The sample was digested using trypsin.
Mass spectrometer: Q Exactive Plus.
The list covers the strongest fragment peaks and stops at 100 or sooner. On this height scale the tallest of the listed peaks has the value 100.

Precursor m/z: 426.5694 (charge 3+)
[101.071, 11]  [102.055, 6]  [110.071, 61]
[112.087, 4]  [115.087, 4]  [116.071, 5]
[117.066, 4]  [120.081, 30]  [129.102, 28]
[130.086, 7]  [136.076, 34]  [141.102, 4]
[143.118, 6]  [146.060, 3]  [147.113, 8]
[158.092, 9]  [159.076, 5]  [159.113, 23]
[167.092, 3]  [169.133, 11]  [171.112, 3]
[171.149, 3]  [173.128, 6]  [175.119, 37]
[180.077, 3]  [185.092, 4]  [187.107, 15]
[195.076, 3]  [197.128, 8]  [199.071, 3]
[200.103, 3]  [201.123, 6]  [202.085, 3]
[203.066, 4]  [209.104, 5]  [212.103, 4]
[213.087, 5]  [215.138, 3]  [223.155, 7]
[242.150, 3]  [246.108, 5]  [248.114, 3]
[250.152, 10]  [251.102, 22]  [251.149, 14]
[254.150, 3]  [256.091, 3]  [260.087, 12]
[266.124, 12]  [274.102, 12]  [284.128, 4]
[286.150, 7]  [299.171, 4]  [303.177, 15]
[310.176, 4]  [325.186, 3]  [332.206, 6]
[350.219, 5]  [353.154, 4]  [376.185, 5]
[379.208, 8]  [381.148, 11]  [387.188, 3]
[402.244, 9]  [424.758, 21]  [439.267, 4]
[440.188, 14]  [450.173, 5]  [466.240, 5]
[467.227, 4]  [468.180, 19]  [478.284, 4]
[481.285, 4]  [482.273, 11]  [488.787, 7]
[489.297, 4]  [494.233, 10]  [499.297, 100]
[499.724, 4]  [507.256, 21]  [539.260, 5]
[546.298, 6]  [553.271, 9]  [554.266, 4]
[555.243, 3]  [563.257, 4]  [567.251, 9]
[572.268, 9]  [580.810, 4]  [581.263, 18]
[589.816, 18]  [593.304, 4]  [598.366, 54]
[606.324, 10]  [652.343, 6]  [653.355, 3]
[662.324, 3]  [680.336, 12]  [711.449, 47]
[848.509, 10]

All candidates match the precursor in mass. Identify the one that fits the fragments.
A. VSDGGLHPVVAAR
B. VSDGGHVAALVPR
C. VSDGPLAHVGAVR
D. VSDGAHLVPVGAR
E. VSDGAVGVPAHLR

The answer is D, VSDGAHLVPVGAR. Series b and y, matched ions: 5 for A, 5 for B, 6 for C, 16 for D and 7 for E.

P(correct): 0.99
Peak assignments: y5 499.297, immonium H 110.071, y6 598.366, y7 711.449, y1 175.119, a2 159.113, y8++ 424.758, y12++ 589.816, b2 187.107, y3 303.177, int HL 251.149, int SDG 260.087, b7 680.336, int GAH 266.124, int DGAH 381.148, int VP-CO 169.133, y5-NH3 482.273, y8 848.509, y5++ 250.152, y1-NH3 158.092, y4 402.244, b6 567.251, int GAHL 379.208, int VP 197.128, int HL-CO 223.155, y3-NH3 286.150, y10++ 488.787, y11++ 546.298, a7 652.343, int AH 209.104, int HLV 350.219, a6 539.260, immonium R-NH3 112.087, y12-H2O++ 580.810, b6++ 284.128, int SD 203.066, int PVGA 325.186, int PVG 254.150, b7-H2O 662.324